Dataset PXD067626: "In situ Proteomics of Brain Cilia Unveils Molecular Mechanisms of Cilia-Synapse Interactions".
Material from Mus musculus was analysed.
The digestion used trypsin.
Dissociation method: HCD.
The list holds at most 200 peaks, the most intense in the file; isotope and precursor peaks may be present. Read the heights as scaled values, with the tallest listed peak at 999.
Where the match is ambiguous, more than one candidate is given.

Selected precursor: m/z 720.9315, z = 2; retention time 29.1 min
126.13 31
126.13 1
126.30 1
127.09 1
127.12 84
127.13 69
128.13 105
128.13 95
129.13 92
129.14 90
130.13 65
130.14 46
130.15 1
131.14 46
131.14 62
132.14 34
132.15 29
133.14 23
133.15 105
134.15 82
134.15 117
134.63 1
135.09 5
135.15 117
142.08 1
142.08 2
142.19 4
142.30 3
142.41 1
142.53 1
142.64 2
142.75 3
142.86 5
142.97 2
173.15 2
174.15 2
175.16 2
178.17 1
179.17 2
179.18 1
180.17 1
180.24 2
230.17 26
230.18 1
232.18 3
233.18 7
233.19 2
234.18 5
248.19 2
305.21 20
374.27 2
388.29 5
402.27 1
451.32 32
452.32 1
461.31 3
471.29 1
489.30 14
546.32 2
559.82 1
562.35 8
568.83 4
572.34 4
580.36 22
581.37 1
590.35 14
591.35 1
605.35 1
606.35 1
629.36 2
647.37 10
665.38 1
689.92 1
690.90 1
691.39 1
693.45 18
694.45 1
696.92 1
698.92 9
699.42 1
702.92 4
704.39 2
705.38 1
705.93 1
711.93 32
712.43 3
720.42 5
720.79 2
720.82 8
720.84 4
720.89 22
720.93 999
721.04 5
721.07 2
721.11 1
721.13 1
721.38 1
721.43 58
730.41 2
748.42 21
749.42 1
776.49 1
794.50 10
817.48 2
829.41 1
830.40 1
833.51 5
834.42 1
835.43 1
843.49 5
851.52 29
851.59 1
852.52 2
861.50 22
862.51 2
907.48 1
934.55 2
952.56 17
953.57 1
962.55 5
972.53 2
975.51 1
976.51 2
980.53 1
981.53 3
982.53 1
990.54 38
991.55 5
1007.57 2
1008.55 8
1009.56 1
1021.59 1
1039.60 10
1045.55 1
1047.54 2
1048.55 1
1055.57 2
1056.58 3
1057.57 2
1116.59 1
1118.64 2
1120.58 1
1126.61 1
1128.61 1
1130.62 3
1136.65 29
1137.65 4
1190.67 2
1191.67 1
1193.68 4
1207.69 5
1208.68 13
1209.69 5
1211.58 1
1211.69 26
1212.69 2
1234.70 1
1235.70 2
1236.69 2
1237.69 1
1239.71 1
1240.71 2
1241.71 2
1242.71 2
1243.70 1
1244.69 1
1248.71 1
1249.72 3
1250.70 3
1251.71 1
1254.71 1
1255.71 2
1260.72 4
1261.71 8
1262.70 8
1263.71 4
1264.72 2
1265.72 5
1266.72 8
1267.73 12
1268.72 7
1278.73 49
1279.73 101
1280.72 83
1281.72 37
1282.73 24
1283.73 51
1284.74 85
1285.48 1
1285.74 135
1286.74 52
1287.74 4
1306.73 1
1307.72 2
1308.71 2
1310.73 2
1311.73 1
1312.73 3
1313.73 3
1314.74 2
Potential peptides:
#1 [+304.2071]-PSTGTLEK[+304.2071] (99%)
Chemical formula: C51[13C]14H111N11[15N]4O20 | Theoretical neutral mass: 1439.8481 Da | Precursor error: +0.2 ppm | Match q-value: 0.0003 | Protein: Glypican-1 (Gpc1, Q9QZF2) | Order not fixed by the main ion series: none
Identified fragments:
126.13: reporter
126.13: reporter
127.12: reporter
127.13: reporter
128.13: reporter
128.13: reporter
129.13: reporter
129.14: reporter
130.13: reporter
130.14: reporter
130.15: reporter
131.14: reporter
131.14: reporter
132.14: reporter
132.15: reporter
133.14: reporter
133.15: reporter
134.15: reporter
134.15: reporter
135.15: reporter
305.21: cleaved tag
374.27: a(1)
402.27: b(1)
451.32: y(1)
452.32: y(1) 13C
461.31: a(2)
471.29: b(2)-H2O
489.30: b(2)
562.35: a(3)
572.34: b(3)-H2O
580.36: y(2)
581.37: y(2) 13C
590.35: b(3)
591.35: b(3) 13C
629.36: b(4)-H2O
647.37: b(4)
693.45: y(3)
694.45: y(3) 13C
711.93: parent-H2O(2+)
712.43: parent-H2O(2+) 13C
720.42: a(5)
720.93: parent(2+)
730.41: b(5)-H2O
748.42: b(5)
749.42: b(5) 13C
776.49: y(4)-H2O
794.50: y(4)
833.51: y(5)-H2O
843.49: b(6)-H2O
851.52: y(5)
852.52: y(5) 13C
861.50: b(6)
862.51: b(6) 13C
934.55: y(6)-H2O
952.56: y(6)
953.57: y(6) 13C
962.55: a(7)
972.53: b(7)-H2O
990.54: b(7)
991.55: b(7) 13C
1021.59: y(7)-H2O
1039.60: y(7)